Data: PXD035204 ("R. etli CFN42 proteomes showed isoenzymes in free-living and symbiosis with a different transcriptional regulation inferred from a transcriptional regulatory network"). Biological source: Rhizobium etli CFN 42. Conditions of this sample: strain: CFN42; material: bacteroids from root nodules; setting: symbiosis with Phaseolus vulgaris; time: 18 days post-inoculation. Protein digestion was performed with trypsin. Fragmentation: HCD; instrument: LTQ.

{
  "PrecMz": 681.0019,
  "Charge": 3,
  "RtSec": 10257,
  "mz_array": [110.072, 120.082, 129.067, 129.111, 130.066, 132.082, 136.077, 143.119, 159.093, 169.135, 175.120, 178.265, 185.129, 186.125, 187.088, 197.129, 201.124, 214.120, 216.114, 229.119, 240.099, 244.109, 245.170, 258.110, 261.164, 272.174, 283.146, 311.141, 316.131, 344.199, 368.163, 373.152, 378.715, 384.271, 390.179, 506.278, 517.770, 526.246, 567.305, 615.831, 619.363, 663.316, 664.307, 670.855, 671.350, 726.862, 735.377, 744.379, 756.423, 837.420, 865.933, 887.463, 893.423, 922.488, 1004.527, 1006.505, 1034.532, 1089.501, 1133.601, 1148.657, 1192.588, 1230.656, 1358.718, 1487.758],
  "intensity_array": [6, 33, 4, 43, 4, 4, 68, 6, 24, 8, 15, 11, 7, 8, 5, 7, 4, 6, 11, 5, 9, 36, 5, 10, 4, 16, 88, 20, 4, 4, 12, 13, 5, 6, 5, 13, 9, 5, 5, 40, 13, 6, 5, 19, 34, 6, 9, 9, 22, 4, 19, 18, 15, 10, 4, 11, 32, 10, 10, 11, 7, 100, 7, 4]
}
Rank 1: YFGWEQPVFMHLSLMR (prob. 0.99)
Modifications: none | Molecular formula: C97H137N23O22S2 | Calculated monoisotopic mass: 2039.9750 Da | Precursor mass error: +4.3 ppm | Cleavages seen: 12 of 15 | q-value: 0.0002 | Species: Rhizobium etli | Observed mass: 2039.984 Da | Order taken from the database: Y1-F2, S13-M15
What each peak is: 1230.656 = y10; 283.146 = a2; 136.077 = Y immonium; 615.831 = y10²⁺; 244.109 = GW internal; 671.350 = y11-NH3²⁺; 120.082 = F immonium; 1034.532 = y8; 159.093 = W immonium; 756.423 = y6; 311.141 = b2; 670.855 = y11-H2O²⁺; 865.933 = y14²⁺; 887.463 = y7; 175.120 = y1; 373.152 = GWE internal; 619.363 = y5; 506.278 = y4; 368.163 = b3; 216.114 = GW-CO internal; 258.110 = EQ internal; 1133.601 = y9; 240.099 = EQ-H2O internal; 744.379 = y12²⁺; 735.377 = y12-H2O²⁺; 517.770 = y8²⁺; 169.135 = PV-CO internal; 1358.718 = y11; 197.129 = PV internal; 110.072 = H immonium; 378.715 = y6²⁺; 567.305 = y9²⁺; 316.131 = WE internal; 344.199 = PVF internal; 1487.758 = y12; 837.420 = y13²⁺; 201.124 = LS internal